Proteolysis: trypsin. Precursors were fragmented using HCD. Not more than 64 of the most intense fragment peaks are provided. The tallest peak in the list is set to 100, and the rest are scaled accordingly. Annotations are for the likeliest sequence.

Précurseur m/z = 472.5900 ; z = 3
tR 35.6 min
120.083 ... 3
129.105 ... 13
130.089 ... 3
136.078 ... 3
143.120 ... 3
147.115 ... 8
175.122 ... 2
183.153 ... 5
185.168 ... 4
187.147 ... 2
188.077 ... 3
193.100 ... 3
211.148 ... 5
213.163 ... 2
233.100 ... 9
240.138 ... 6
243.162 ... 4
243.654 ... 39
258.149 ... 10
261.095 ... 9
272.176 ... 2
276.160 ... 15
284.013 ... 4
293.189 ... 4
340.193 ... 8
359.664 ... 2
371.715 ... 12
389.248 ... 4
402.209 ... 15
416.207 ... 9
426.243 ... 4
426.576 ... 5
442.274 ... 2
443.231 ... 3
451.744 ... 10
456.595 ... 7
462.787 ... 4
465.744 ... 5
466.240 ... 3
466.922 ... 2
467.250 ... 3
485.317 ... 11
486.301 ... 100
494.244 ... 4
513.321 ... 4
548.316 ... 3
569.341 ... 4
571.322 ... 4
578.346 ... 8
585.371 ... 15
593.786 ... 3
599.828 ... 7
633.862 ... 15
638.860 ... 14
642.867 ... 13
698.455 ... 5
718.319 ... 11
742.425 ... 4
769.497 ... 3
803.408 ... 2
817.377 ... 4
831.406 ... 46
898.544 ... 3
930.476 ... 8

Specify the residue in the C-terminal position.
That is lysine (K).

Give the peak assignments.
* 147.12 = y1 +K
* 276.16 = y2 +Q[+0.9840]
* 389.25 = y3 +I
* 486.30 = y4 +P
* 243.65 = y4^2
* 585.37 = y5 +V
* 293.19 = y5^2
* 698.46 = y6 +L
* 769.50 = y7 +A
* 898.54 = y8 +E
* 578.35 = y10^2 +EK
* 642.87 = y11^2 +E
* 261.10 = b2 +ME
* 718.32 = b6
* 359.66 = b6^2
* 831.41 = b7 +L
* 416.21 = b7^2
* 930.48 = b8 +V
* 465.74 = b8^2
* 129.11 = y1-H2O
* 130.09 = y1-NH3
* 258.15 = y2-H2O
* 569.34 = y10-H2O^2
* 633.86 = y11-H2O^2
* 233.10 = a2
* 803.41 = a7
* 466.92 = precursor-NH3^3
* 183.15 = internal-PI-CO
* 185.17 = internal-LV-CO
* 211.15 = internal-PI
* 213.16 = internal-LV
* 340.19 = internal-PIQ[+0.9840]
* 442.27 = internal-KEAL

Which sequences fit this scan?
#1 MEEKEALVPIQ[+0.9840]K | 99%

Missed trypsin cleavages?
1, located after K4.